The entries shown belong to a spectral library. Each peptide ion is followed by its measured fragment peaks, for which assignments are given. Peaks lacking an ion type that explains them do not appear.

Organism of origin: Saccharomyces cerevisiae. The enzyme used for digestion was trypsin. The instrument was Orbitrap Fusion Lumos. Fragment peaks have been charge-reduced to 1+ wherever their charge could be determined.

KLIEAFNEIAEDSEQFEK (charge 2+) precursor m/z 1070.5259
199.1806=12 = LI-CO internal
214.1918=8 = a2
224.1766=7 = b2-H2O
227.1755=6 = LI internal
242.1865=13 = b2
243.1342=8 = IE internal
244.0934=6 = NE internal
258.1452=19 = y2-H2O
262.1190=7 = FN internal
276.1556=19 = y2
277.1198=4 = FE internal
314.1716=17 = IEA internal
316.1157=6 = AED internal
327.2769=8 = a3
333.1567=6 = AFN internal
337.2602=13 = b3-H2O
338.2436=6 = b3-NH3
345.1404=8 = SEQ internal
355.2715=19 = b3
356.2196=5 = LIE internal
357.1777=6 = NEI internal
387.1675=4 = EQF-H2O internal
391.1624=7 = FNE internal
405.1773=7 = EQF internal
423.2250=33 = y3
456.3161=8 = a4
461.2375=4 = IEAF internal
462.2004=6 = EAFN internal
466.3025=9 = b4-H2O
484.3154=17 = b4
504.2461=4 = FNEI internal
527.3569=11 = a5
533.2720=7 = y4-H2O
534.2579=12 = y4-NH3
537.3414=7 = b5-H2O
551.2846=30 = y4
555.3519=24 = b5
674.4257=11 = a6
680.3254=10 = y5
702.4199=21 = b6
767.3589=48 = y6
799.4377=7 = b7-NH3
816.4655=10 = b7
882.3863=34 = y7
928.4816=6 = b8-NH3
945.5058=32 = b8
993.4120=6 = y8-H2O
1011.4274=34 = y8
1030.5938=5 = a9
1058.5907=35 = b9
1064.4520=7 = y9-H2O
1082.4653=100 = y9
1129.6266=22 = b10
1195.5496=55 = y10
1258.6660=14 = b11
1306.5862=9 = y11-H2O
1324.5909=29 = y11
1373.6987=17 = b12
1421.6067=10 = y12-NH3
1438.6335=64 = y12
1567.6960=7 = y13-H2O
1571.7726=6 = b14-H2O
1585.7061=61 = y13
1589.7705=16 = b14
1656.7415=50 = y14
1717.8279=9 = b15
1785.7900=42 = y15
1898.8716=21 = y16
Confidence: 99%

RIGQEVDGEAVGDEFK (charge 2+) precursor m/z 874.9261
276.1709=3 = y2-H2O
294.1813=21 = y2
302.0983=5 = DGE internal
315.1300=2 = GQE internal
343.1610=14 = AVGD internal
405.2130=8 = y3-H2O
423.2233=5 = y3
492.7416=4 = b9 2+
528.2612=4 = b10 2+
538.2518=4 = y4
584.3165=4 = b5
595.2731=12 = y5
683.3848=5 = b6
694.3420=5 = y6
765.3789=4 = y7
781.3857=3 = b7-NH3
788.3599=2 = y15-NH3 2+
798.4111=29 = b7
855.4346=3 = b8
865.9169=5 = prec-H2O 2+
951.4417=9 = y9
956.4780=3 = a9
984.4743=19 = b9
1027.5173=7 = a10
1038.4854=3 = b10-NH3
1055.5125=27 = b10
1126.5841=20 = a11
1154.5823=13 = b11
1211.6031=3 = b12
1309.6147=3 = b13-NH3
1326.6299=37 = b13
1427.6765=5 = a14
1455.6721=23 = b14
1574.7451=7 = y15-H2O
1602.7404=8 = b15
1748.8469=100 = prec
Confidence: 99%

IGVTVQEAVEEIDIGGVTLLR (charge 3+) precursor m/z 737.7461
214.1187=16 = GGV internal
228.1343=15 = IGG internal
288.2037=4 = y2
315.1666=12 = GGVT internal
327.2035=5 = IGGV internal
353.2189=4 = b4-H2O
401.2886=3 = y3
502.3354=14 = y4
601.4042=6 = y5
658.4258=28 = y6
709.3950=6 = b7-H2O
715.4473=100 = y7
798.4359=12 = b8
828.5316=23 = y8
897.5040=11 = b9
943.5588=45 = y9
1026.5480=11 = b10
1056.6440=7 = y10
1137.5796=5 = b11-H2O
1155.5894=21 = b11
1185.6818=3 = y11
1383.7032=17 = b13
Confidence: 99%